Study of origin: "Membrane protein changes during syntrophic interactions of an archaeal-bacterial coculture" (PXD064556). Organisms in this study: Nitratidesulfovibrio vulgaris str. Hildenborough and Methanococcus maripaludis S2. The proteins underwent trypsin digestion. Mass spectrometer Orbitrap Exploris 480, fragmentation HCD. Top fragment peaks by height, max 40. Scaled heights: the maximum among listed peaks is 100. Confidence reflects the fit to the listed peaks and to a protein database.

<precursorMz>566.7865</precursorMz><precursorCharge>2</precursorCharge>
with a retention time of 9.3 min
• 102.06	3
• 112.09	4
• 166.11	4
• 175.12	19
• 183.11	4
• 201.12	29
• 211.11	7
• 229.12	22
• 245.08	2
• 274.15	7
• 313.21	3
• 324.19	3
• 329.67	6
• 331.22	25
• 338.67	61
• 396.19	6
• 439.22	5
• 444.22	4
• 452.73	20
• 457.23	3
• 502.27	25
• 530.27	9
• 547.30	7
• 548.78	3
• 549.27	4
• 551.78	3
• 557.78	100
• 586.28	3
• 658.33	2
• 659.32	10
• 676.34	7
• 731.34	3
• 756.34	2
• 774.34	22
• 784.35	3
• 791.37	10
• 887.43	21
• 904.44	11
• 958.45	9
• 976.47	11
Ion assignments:
557.78 precursor-H2O++
338.67 y5++
201.12 a2+
331.22 y2+
502.27 y8++
774.34 y6-NH3+
229.12 b2+
887.43 y7-NH3+
452.73 y7++
175.12 y1+
904.44 y7+
791.37 y6+
659.32 y5-NH3+
530.27 y4-NH3+
958.45 b8+
676.34 y5+
211.11 b2-H2O+
547.30 y4+
274.15 y4++
329.67 y5-H2O++
396.19 y6++
439.22 b4-H2O+
112.09 immonium R-NH3
444.22 y7-NH3++
586.28 b5+
324.19 b3-H2O+
784.35 b7-H2O+
313.21 y2-H2O+
102.06 a1+
457.23 b4+
658.33 y5-H2O+
245.08 internal DE
Proposed sequence: EVLDESERR
Assignment confidence: 99%
Precursor error: +5.7 ppm; Matched intensity: 93%; Bond coverage: 7 of 8; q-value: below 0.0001; Protein: Phenylacetate-coenzyme A ligase, putative (DVU_3253, Q726B2); Location: 15-23; Protein's organism: Nitratidesulfovibrio vulgaris; Precursor neutral mass: 1131.558 Da; Order taken from the database: S6-E7